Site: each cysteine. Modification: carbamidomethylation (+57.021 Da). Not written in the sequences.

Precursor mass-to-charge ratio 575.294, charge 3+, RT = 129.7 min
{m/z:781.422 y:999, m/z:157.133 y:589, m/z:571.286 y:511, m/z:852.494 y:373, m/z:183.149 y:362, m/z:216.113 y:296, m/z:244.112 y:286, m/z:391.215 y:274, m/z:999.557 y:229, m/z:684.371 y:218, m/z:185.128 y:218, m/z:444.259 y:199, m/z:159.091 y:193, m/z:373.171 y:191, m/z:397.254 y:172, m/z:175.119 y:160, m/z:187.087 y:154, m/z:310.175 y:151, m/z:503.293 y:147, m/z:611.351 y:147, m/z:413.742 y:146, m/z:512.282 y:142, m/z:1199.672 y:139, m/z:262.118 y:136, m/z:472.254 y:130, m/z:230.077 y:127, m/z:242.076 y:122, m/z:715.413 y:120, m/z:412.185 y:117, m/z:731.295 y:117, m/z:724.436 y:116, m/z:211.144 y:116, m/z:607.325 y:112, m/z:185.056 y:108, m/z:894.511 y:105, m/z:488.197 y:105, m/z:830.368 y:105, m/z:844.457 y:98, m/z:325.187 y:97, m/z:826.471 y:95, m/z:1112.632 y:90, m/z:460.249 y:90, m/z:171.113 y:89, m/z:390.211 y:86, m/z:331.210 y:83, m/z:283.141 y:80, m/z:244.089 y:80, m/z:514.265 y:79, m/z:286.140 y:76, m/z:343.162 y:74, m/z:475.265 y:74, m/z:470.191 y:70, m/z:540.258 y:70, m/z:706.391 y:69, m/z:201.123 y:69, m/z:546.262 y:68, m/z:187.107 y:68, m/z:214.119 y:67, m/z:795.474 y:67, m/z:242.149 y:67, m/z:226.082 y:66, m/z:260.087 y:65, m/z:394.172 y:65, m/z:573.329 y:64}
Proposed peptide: GWDSGLDVLPIGGFYK
Posterior probability: 99%
PTMs: none
Chemical formula: C82H118N18O23
Monoisotopic mass: 1722.8617 Da
Explained intensity: 40%
Bonds covered: 8 of 15
Source protein: Glutamate synthase [NADPH] large chain (gltB, A0A9Q3WPR0)
Residues: 794-809
Order not fixed by the main ion series: G1-G5, L6-D7, G13-F14, Y15-K16
Identified fragments:
- 159.091: immonium W
- 216.113: a2
- 242.076: int. DSG-H2O
- 260.087: int. DSG
- 262.118: int. GGF
- 286.140: int. GLD
- 310.175: y2
- 325.187: int. PIGG
- 373.171: int. DSGL
- 391.215: y7++
- 472.254: int. PIGGF
- 514.265: y4
- 571.286: y5
- 611.351: y11++
- 684.371: y6
- 731.295: b7
- 781.422: y7
- 830.368: b8
- 894.511: y8

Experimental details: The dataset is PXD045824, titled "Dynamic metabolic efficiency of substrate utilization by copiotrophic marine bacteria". The study's record names Alteromonas macleodii and Ruegeria pomeroyi DSS-3. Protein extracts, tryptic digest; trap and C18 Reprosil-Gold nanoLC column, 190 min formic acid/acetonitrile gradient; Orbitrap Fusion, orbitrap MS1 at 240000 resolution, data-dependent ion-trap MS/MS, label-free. Experimental condition: strain: DSS-3; material: cells; medium: acetate. Proteins were cut into peptides with trypsin. Run on Orbitrap Fusion.